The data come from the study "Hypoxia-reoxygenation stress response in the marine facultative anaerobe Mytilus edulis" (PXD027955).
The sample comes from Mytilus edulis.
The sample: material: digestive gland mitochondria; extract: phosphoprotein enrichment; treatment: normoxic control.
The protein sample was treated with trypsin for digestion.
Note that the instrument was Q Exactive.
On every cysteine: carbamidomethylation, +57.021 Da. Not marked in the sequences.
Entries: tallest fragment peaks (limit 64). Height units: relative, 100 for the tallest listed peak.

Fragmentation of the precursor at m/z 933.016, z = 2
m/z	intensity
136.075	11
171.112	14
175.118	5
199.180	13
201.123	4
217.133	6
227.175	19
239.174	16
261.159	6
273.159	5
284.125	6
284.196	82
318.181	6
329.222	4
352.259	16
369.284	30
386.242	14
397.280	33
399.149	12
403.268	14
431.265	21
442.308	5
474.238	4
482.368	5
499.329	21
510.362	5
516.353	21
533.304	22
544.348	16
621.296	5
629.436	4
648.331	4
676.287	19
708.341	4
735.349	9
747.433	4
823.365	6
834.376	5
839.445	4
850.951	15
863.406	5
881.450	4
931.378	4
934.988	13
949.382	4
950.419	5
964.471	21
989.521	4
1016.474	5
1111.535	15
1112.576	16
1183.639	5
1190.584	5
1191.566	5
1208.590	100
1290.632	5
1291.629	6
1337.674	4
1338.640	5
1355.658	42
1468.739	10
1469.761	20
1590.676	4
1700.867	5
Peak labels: y4 533.304 | y5 648.331 | y8 964.471 | y9 1111.535 | y10 1208.590 | y11 1355.658 | y12 1468.739 | b2 171.112 | b3 284.196 | b4 397.280 | b5 510.362 | y10-H2O 1190.584 | y10-NH3 1191.566 | y11-NH3 1338.640 | y14-NH3^2 839.445 | a4 369.284 | a5 482.368 | int. LL-CO 199.180 | int. SI 201.123 | int. LL 227.175 | int. LF 261.159 | int. PFTQSD 676.287
Proposed sequence: LGLLLFPFTQSDWSIK
Est. probability: 99%
Next best: none
PTMs: none; Calculated monoisotopic mass: 1864.0135 Da; Matched intensity: 56%; Bond coverage: 9 of 15; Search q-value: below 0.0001; Protein match: Protein YIF1 (MEDL_17996, A0A8S3REC8); Species: Mytilus edulis; Precursor neutral mass: 1864.017 Da